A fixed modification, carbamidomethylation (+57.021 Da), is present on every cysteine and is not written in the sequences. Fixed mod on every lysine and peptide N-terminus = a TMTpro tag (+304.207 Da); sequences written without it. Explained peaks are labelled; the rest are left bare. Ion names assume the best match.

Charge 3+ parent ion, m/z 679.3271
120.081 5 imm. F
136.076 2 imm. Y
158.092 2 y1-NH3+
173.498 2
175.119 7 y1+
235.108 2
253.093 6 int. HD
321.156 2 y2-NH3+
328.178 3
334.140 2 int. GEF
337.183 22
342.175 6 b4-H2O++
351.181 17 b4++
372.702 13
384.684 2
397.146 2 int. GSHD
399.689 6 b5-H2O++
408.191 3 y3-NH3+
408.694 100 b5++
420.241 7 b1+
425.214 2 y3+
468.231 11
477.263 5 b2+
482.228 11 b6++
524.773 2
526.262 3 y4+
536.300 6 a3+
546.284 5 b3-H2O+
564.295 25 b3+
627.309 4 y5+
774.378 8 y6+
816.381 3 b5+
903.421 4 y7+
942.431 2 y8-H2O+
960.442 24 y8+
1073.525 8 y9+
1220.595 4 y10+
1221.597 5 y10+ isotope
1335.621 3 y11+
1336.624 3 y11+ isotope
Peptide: DGSHDFIGEFTTSYR (confidence 99%)
Intensity explained: 84% | Cleavages seen: 13 of 14 | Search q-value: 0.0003 | Observed mass: 2034.959 Da | Residues whose order the peaks leave open: S13-Y14

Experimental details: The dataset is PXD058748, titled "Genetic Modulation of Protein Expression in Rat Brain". The sample comes from Rattus norvegicus. Conditions of this sample: material: whole brain. Proteolytic enzyme: trypsin. Acquired on Orbitrap Fusion with HCD.